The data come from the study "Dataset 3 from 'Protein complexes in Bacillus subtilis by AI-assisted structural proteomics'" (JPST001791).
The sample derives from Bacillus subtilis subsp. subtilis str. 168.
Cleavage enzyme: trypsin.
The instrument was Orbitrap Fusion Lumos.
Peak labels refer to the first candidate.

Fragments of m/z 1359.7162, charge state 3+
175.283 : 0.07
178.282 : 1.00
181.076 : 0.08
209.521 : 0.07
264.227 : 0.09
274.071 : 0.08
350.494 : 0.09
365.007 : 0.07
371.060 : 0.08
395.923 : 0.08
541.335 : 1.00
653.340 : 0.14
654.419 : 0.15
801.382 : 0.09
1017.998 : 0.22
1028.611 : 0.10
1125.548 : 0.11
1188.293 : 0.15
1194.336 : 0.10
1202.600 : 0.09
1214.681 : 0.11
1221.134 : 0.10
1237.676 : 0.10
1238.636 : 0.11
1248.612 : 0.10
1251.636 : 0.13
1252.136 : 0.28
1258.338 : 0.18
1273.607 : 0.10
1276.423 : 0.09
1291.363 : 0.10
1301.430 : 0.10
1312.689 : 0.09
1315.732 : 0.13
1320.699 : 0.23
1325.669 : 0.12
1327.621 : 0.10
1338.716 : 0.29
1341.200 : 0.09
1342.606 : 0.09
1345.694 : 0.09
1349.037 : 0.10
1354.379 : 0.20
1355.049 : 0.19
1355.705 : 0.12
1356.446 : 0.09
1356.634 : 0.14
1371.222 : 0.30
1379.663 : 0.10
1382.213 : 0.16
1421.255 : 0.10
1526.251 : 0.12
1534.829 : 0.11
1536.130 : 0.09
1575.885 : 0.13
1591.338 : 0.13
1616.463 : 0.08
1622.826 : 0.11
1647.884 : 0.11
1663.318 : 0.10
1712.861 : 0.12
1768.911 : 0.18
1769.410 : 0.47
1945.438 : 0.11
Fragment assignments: y5 = 541.335, y6 +L = 654.419, y10 = 1028.611, y12 +AD = 1214.681, y13 +T = 1315.732, y15 +FL = 1575.885, b6 = 653.340, b10 = 1125.548, b11 +I = 1238.636, b15 = 1622.826, b19(2+) = 1017.998, b24(2+) = 1251.636, b34(2+) = 1768.911, b24(2+)+i = 1252.136, b34(2+)+i = 1769.410
Match: AAYPIHMINNIVTPSM(ox)AGHPSAIVFLTADAFGVLPPISK
Assignment confidence: 0.90
Close rivals: none found
Modified residues: oxidation on M16 | Chemical formula: C188H294N46O51S2 | Explained intensity: 34% | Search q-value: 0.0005 | From protein: Phosphoenolpyruvate carboxykinase (ATP) (pckA, P54418) | Protein positions: 320-358 | Measured neutral mass: 4076.127 Da | Residues whose order the peaks leave open: A1-H6, M7-N10, V12-S15, M16-H19, P20-V24, F25-L26, A28-D29, A30-V33, P35-K39